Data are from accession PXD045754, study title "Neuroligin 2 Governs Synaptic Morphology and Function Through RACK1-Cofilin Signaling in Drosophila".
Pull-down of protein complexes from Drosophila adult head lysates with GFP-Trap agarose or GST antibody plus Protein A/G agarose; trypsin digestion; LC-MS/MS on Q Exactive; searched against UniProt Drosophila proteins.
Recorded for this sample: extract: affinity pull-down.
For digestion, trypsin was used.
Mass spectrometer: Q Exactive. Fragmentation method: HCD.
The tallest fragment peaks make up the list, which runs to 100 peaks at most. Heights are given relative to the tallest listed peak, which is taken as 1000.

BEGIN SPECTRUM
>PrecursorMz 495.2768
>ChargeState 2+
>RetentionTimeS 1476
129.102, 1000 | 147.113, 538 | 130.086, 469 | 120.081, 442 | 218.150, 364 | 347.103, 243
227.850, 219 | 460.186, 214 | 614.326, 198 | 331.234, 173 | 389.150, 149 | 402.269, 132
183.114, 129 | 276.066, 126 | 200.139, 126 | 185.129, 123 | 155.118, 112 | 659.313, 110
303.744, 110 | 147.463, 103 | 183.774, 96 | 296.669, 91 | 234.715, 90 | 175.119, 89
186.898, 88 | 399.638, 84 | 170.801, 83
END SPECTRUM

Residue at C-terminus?
The residue is lysine (K).

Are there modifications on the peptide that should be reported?
Modified: yes (carbamidomethylation on C3).

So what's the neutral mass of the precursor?
The value is 988.539 Da, the product of (m/z − 1.00728) and 2.

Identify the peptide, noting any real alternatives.
  KAC[Carbamidomethyl]DIALAK 99%

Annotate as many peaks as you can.
129.102 = y(1)-H2O, 130.086 = y(1)-NH3, 147.113 = y(1), 183.114 = b(2)-NH3, 200.139 = b(2), 218.150 = y(2), 331.234 = y(3), 347.103 = int. AC[Carbamidomethyl]D, 389.150 = int. C[Carbamidomethyl]DI, 402.269 = y(4), 460.186 = int. AC[Carbamidomethyl]DI, 659.313 = b(6)

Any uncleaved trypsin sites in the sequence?
1 missed: after K1.

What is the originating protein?
Apolipophorins (apolpp, Q9V496), residues 2992 to 3000.